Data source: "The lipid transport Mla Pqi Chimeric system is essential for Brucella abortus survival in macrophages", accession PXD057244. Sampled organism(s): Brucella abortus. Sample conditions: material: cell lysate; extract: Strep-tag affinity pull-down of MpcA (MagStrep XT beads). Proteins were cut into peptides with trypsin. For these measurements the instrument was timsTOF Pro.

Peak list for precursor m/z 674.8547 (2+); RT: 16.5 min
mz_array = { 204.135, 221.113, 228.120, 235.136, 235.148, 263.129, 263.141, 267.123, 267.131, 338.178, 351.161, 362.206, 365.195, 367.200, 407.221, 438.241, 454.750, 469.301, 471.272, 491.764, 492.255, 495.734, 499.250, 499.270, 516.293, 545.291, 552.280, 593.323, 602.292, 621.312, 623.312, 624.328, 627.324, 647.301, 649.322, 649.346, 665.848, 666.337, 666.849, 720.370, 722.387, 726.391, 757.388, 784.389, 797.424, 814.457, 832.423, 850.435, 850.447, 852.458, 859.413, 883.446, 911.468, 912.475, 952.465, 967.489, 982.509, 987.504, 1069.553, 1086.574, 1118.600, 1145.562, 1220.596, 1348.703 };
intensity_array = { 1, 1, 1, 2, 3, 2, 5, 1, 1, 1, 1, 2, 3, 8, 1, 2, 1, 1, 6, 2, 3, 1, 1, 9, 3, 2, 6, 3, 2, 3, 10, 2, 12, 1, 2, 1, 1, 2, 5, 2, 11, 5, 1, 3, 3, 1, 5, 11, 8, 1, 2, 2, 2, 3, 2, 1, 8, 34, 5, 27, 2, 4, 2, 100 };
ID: YVVHQVANAYGK (99%)
PTMs: none
Chemical formula: C62H93N17O17
Precursor error: +1.0 ppm
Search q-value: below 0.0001
Order taken from the database: G11-K12
Peaks accounted for: 204.135 (y2) | 367.200 (y3) | 438.241 (y4) | 552.280 (y5) | 623.312 (y6) | 722.387 (y7) | 850.447 (y8) | 987.504 (y9) | 1086.574 (y10) | 593.323 (y11++) | 263.141 (b2) | 362.206 (b3) | 499.270 (b4) | 627.324 (b5) | 726.391 (b6) | 797.424 (b7) | 911.468 (b8) | 982.509 (b9) | 491.764 (b9++) | 1145.562 (b10) | 1069.553 (y10-NH3) | 235.148 (a2) | 471.272 (a4) | 665.848 (prec-H2O++) | 666.337 (prec-NH3++) | 1348.703 (prec) | 365.195 (int VHQ)